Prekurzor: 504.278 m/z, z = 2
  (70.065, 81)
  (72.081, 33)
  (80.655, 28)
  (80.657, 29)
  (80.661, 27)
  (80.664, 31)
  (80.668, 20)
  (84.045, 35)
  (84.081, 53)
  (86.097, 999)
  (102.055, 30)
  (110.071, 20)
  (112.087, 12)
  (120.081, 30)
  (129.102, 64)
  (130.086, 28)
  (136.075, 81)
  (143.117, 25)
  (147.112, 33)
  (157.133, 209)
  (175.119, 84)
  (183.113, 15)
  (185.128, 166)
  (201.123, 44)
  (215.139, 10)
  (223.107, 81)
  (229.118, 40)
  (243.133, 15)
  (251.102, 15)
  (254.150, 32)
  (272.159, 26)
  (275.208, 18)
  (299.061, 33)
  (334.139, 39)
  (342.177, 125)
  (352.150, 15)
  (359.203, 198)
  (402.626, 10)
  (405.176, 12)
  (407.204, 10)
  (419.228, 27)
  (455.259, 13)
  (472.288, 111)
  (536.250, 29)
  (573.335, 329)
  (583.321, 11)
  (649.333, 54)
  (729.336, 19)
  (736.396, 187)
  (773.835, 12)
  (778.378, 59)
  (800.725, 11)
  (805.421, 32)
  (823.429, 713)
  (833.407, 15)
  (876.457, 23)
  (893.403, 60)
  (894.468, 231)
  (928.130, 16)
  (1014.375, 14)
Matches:
* IASYTLPSR: 99%
Theoretical neutral mass: 1006.5447 Da
Share of listed intensity explained: 79%
Bond coverage: 7 of 8
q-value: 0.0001
Measured neutral mass: 1006.541 Da
Residues the ladder does not order: P7-S8
Annotation: Imm-L/I 86.097, y7 823.429, y5 573.335, y8 894.468, a2 157.133, y3 359.203, y6 736.396, b2 185.128, y3-NH3 342.177, y4 472.288, y1 175.119, Imm-P 70.065, SY-CO internal 223.107, Imm-Y 136.075, SYT-H2O internal 334.139, y7-H2O 805.421, b3-H2O 254.150, b3 272.159, y8-H2O 876.457, SY internal 251.102, SYT internal 352.150, y4-NH3 455.259, Imm-R-NH3 112.087, TL internal 215.139
Likely interfering peptide: IDELETMR (2+), giving b2 229.118, y3 407.204, y4 536.250, y5 649.333, y6 778.378, y7 893.403

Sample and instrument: Source organism: Schistosoma mansoni. The sample: material: esophageal fragment of adult worm; time: adult, 45 days after mouse infection. Proteolysis: trypsin. Spectra from Q Exactive HF.